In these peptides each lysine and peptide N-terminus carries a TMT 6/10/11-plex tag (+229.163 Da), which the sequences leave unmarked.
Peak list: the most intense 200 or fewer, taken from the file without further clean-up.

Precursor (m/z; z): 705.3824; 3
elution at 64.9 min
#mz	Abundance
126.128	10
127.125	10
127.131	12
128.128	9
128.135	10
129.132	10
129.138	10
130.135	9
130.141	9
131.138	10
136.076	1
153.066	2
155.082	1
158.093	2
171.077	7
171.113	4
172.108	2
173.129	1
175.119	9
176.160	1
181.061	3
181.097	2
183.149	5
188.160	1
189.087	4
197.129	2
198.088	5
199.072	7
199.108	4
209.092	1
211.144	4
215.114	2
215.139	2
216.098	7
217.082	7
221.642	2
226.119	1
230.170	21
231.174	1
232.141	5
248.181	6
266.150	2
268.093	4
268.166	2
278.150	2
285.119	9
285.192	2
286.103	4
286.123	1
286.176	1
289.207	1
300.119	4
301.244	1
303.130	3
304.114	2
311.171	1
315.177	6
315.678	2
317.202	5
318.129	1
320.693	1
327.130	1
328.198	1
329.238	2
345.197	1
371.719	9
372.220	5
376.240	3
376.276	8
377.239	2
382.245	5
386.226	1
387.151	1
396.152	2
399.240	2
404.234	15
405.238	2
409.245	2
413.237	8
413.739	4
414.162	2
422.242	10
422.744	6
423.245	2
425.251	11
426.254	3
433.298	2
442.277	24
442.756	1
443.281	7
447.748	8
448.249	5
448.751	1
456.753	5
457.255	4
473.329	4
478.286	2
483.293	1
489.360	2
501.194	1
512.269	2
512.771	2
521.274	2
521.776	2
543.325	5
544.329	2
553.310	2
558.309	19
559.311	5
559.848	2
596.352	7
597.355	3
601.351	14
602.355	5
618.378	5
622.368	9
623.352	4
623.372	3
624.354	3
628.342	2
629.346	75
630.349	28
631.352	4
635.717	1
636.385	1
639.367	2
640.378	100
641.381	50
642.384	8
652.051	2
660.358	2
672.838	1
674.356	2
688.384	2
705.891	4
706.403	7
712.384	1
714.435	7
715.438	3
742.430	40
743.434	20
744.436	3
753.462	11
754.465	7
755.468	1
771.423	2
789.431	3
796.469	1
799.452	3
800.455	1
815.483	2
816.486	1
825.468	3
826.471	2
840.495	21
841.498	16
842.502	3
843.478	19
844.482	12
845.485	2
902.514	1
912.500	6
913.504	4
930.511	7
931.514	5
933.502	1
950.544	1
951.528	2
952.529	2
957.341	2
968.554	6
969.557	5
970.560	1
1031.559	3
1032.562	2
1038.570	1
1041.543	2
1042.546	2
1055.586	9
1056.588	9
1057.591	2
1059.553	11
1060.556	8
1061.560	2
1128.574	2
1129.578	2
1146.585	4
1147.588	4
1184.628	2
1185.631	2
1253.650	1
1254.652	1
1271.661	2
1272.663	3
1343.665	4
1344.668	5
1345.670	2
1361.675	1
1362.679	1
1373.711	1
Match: SSPGALTSESQSIPTPLGR (prob. 99%)
Modifications: only the fixed ones
Precursor error: +1.7 ppm
Matched intensity: 81%
Bond coverage: 16 of 18
Protein match: Microtubule-associated protein futsch (futsch, Q9W596)
Protein's organism: Drosophila melanogaster
Observed mass: 2113.125 Da
Residues the ladder does not order: P3-G4, P16-L17
Peaks accounted for:
* 126.128 = tag reporter
* 127.125 = tag reporter
* 127.131 = tag reporter
* 128.128 = tag reporter
* 128.135 = tag reporter
* 129.132 = tag reporter
* 129.138 = tag reporter
* 130.135 = tag reporter
* 130.141 = tag reporter
* 131.138 = tag reporter
* 155.082 = int PG
* 158.093 = y(1)-17
* 171.077 = int TS-18
* 171.113 = int LG
* 175.119 = y(1)
* 181.097 = int PT-18
* 183.149 = int IP-28
* 189.087 = int TS
* 197.129 = int LT-18
* 198.088 = int SQ-18
* 199.072 = int SE-18
* 199.108 = int PT
* 211.144 = int IP
* 215.114 = y(2)-17
* 215.139 = int LT
* 216.098 = int SQ
* 217.082 = int SE
* 221.642 = y(4)^2+
* 226.119 = int PGA
* 230.170 = cleaved tag
* 231.174 = cleaved tag M+1
* 232.141 = y(2)
* 268.166 = int PLG
* 285.119 = int SQS-18
* 286.103 = int SES-18
* 286.123 = int SQS-18 M+1
* 286.176 = int ALT
* 289.207 = a(1)
* 300.119 = int TSE-18
* 303.130 = int SQS
* 304.114 = int SES
* 317.202 = b(1)
* 318.129 = int TSE
* 320.693 = y(6)^2+
* 328.198 = y(3)-17
* 376.240 = a(2)
* 386.226 = b(2)-18
* 404.234 = b(2)
* 405.238 = b(2) M+1
* 409.245 = int IPTP
* 425.251 = y(4)-17
* 426.254 = y(4)-17 M+1
* 442.277 = y(4)
* 443.281 = y(4) M+1
* 543.325 = y(5)
* 544.329 = y(5) M+1
* 558.309 = b(4)
* 559.311 = b(4) M+1
* 601.351 = a(5)
* 602.355 = a(5) M+1
* 622.368 = y(6)-18
* 623.352 = y(6)-17
* 623.372 = y(6)-18 M+1
* 624.354 = y(6)-17 M+1
* 629.346 = b(5)
* 630.349 = b(5) M+1
* 631.352 = b(5) M+2
* 640.378 = y(6)
* 641.381 = y(6) M+1
* 642.384 = y(6) M+2
* 714.435 = a(6)
* 715.438 = a(6) M+1
* 742.430 = b(6)
* 743.434 = b(6) M+1
* 744.436 = b(6) M+2
* 753.462 = y(7)
* 754.465 = y(7) M+1
* 755.468 = y(7) M+2
* 815.483 = a(7)
* 816.486 = a(7) M+1
* 825.468 = b(7)-18
* 826.471 = b(7)-18 M+1
* 840.495 = y(8)
* 841.498 = y(8) M+1
* 842.502 = y(8) M+2
* 843.478 = b(7)
* 844.482 = b(7) M+1
* 845.485 = b(7) M+2
* 902.514 = a(8)
* 912.500 = b(8)-18
* 913.504 = b(8)-18 M+1
* 930.511 = b(8)
* 931.514 = b(8) M+1
* 950.544 = y(9)-18
* 951.528 = y(9)-17
* 952.529 = y(9)-17 M+1
* 968.554 = y(9)
* 969.557 = y(9) M+1
* 970.560 = y(9) M+2
* 1031.559 = a(9)
* 1032.562 = a(9) M+1
* 1041.543 = b(9)-18
* 1042.546 = b(9)-18 M+1
* 1055.586 = y(10)
* 1056.588 = y(10) M+1
* 1057.591 = y(10) M+2
* 1059.553 = b(9)
* 1060.556 = b(9) M+1
* 1061.560 = b(9) M+2
* 1128.574 = b(10)-18
* 1129.578 = b(10)-18 M+1
* 1146.585 = b(10)
* 1147.588 = b(10) M+1
* 1184.628 = y(11)
* 1185.631 = y(11) M+1
* 1253.650 = y(12)-18
* 1254.652 = y(12)-18 M+1
* 1271.661 = y(12)
* 1272.663 = y(12) M+1
* 1343.665 = b(12)-18
* 1344.668 = b(12)-18 M+1
* 1345.670 = b(12)-18 M+2
* 1361.675 = b(12)
* 1362.679 = b(12) M+1

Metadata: Sample source (organism): Drosophila melanogaster. The sample: run type: fraction series; strain: w1118; material: thorax (skeletal muscle), male; mixed conditions: age 1 week and 8 weeks; fraction: 15. Proteolysis: trypsin. Acquisition: HCD on Orbitrap Fusion.